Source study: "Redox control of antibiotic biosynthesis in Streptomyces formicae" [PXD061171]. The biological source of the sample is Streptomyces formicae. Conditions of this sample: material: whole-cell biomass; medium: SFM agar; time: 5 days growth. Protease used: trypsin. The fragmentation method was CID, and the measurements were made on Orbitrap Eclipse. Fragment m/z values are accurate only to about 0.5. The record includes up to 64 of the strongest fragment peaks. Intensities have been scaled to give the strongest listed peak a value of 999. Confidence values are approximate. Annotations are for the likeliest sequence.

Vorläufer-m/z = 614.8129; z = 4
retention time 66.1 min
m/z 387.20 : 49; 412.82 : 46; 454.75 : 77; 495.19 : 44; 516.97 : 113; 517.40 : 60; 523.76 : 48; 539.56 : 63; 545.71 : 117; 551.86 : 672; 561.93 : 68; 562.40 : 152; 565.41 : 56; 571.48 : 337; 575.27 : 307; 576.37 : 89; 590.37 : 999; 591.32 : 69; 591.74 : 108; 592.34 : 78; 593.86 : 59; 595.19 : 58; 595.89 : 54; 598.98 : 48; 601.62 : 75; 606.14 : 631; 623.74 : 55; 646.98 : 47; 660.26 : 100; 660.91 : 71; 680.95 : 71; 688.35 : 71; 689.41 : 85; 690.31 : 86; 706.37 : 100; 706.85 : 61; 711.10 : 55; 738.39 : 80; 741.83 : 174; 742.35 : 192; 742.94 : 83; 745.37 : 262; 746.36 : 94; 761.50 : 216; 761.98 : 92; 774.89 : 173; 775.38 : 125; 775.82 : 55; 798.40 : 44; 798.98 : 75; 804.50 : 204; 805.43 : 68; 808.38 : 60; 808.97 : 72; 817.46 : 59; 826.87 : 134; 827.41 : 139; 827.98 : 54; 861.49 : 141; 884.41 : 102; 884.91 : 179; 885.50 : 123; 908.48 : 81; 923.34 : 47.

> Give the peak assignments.
y5 575.27, y6 +I 688.35, y7 +G 745.37, y8 +Y 908.48, y10++ +HH 591.74, y11++ +H 660.26, y12++ +Y 741.83, y13++ +L 798.40, y14++ +G 826.87, y14+++ 551.86, y15++ +D 884.41, b3 +(+304.21)-LGD 590.37, b4 +V 689.41, b5 +D 804.50, b6 +G 861.49, b10++ 706.37, b11++ +H 774.89, b12+++ +Y 571.48, a3 562.40, y5 M+1 576.37, b3 M+1 591.32, y7 M+1 746.36, b5 M+1 805.43

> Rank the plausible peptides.
(+304.21)-LGDVDGLYHHHYGIGEVDR [very high]

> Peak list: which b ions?
b3, b4, b5, b6, b10, b11 and b12.

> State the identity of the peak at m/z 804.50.
The m/z 804.50 peak is b5, meaning the first 5 residues (LGDVD), charge 1+.